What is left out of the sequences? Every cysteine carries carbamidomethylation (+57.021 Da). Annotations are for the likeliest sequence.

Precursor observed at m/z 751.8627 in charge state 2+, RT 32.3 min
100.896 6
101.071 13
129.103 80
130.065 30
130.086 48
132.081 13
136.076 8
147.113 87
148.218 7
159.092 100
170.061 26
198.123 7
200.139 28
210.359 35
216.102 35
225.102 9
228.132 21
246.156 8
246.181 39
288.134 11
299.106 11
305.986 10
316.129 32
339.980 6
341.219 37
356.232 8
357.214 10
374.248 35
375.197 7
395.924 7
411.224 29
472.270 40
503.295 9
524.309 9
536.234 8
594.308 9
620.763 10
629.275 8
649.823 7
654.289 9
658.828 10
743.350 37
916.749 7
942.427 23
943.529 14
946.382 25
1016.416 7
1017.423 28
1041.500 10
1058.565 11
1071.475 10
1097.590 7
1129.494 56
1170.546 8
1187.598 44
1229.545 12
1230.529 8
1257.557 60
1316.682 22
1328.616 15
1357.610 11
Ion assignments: 147.113 is y(1) | 246.181 is y(2) | 943.529 is y(8) | 472.270 is y(8) 2+ | 1058.565 is y(9) | 1187.598 is y(10) | 594.308 is y(10) 2+ | 658.828 is y(11) 2+ | 316.129 is b(2) | 1016.416 is b(8) | 1129.494 is b(9) | 1257.557 is b(10) | 629.275 is b(10) 2+ | 129.103 is y(1)-H2O | 130.086 is y(1)-NH3 | 356.232 is y(3)-H2O | 357.214 is y(3)-NH3 | 649.823 is y(11)-H2O 2+ | 620.763 is b(10)-NH3 2+ | 288.134 is a(2) | 743.350 is parent-NH3 2+ | 341.219 is internal-LQV | 101.071 is Q immonium | 159.092 is W immonium
Proposed peptides:
1) WEEDERNGLQVK (confidence 99%)
Modified residues: none | Molecular formula: C64H99N19O23 | Share of listed intensity explained: 58% | Cleavages seen: 8 of 11 | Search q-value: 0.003 | Protein match: Conjugative transposon protein Tn1549-like, CTn5-Orf2 (CD630_18460, Q187F5) | Protein's organism: Clostridioides difficile | Neutral mass: 1501.711 Da | Order not fixed by the main ion series: E5-G8

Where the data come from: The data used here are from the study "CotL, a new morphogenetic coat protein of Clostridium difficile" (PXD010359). Sampled organism(s): Clostridioides difficile 630. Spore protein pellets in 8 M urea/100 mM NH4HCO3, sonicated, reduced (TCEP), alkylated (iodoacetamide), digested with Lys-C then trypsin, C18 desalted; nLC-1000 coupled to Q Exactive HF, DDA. Conditions of this sample: strain: 630; material: spores; extract: total spore proteins, urea 8 M. Proteolysis was carried out with trypsin. Fragmentation: HCD; instrument: Q Exactive HF.